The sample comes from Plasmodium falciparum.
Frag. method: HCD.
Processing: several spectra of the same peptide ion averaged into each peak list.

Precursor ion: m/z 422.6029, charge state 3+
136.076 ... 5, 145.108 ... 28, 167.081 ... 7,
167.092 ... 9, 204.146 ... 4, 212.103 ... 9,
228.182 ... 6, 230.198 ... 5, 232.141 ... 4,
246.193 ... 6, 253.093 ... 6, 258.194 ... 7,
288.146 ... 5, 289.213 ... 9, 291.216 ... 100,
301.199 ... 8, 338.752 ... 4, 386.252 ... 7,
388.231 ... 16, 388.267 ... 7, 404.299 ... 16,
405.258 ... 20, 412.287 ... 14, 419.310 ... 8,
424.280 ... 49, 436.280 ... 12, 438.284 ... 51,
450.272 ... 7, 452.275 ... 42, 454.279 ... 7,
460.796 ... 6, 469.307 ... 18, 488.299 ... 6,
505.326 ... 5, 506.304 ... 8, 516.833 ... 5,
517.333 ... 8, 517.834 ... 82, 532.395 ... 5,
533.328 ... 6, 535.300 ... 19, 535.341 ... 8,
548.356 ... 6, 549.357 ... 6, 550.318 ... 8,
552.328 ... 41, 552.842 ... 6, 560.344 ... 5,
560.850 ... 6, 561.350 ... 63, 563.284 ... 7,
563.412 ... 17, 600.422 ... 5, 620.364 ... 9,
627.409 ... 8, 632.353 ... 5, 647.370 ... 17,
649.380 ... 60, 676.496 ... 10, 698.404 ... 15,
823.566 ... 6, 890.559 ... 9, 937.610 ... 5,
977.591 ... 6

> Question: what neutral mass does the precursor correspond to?
1264.787 Da = 3 × (m/z − 1.00728).

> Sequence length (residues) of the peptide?
Residues: 7.

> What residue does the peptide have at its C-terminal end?
Lysine, symbol K.

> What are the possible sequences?
* [iTRAQ4plex]-SPNFLK[iTRAQ4plex]K[iTRAQ4plex]: secure, 99%

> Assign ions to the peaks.
291.216 is y1, 563.412 is y2, 676.496 is y3, 338.752 is y3++, 823.566 is y4, 412.287 is y4++, 937.610 is y5, 469.307 is y5++, 517.834 is y6++, 232.141 is b1, 488.299 is b6++, 460.796 is y5-NH3++, 204.146 is a1, 301.199 is a2, 145.108 is whole tag

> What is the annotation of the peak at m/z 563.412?
m/z 563.412 is assigned as y2, that is, the last 2 residues (KK), charge 1+.

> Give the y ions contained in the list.
y1, y2, y3, y4, y5 and y6.